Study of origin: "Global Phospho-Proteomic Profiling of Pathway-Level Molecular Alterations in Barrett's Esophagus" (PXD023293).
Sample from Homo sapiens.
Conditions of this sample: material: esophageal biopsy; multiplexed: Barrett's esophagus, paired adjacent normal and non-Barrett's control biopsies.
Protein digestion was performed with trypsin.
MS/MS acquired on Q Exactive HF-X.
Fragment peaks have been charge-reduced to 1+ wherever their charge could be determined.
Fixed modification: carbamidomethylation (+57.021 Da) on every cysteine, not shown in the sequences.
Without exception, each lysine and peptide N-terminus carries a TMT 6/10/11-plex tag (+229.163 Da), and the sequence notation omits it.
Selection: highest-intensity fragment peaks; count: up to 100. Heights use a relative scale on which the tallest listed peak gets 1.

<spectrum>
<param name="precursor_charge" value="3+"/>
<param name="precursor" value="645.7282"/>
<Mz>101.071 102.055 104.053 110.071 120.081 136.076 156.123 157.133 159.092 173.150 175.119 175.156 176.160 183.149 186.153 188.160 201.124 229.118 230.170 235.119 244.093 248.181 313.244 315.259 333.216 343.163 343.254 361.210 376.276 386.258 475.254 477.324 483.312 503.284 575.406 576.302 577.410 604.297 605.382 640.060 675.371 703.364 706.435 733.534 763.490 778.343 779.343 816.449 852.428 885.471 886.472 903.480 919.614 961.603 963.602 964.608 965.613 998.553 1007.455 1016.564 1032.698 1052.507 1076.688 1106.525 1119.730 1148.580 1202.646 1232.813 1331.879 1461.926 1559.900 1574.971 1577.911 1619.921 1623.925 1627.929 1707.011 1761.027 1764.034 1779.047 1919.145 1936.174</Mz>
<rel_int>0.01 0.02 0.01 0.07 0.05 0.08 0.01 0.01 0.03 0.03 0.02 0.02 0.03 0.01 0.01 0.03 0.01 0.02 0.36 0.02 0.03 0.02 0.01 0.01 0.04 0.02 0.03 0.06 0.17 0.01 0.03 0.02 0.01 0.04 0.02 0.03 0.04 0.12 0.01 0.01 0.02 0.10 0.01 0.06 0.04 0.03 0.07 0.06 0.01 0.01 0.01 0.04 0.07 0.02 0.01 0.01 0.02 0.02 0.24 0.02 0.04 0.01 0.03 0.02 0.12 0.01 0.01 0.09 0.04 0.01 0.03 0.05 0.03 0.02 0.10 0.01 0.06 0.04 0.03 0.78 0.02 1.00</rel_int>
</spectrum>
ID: MNEVISLWKK, 0.99
Modified residues: only the fixed ones
Chemical formula: C81[13C]12H154N17[15N]3O21S
Theoretical neutral mass: 1934.1632 Da
Cleavages seen: 9 of 9
Residues whose order the peaks leave open: none
Identified fragments:
102.055 immonium E
104.053 immonium M
159.092 immonium W
230.170 cleaved tag
333.216 a1
343.163 internal-NEV
361.210 b1
376.276 y1
475.254 b2
576.302 a3
604.297 b3
675.371 a4
703.364 b4
733.534 y2
816.449 b5
885.471 b6-H2O
886.472 b6-H2O M+1
903.480 b6
919.614 y3
998.553 b7-H2O
1016.564 b7
1032.698 y4
1119.730 y5
1202.646 b8
1232.813 y6
1331.879 y7
1559.900 b9
1574.971 y9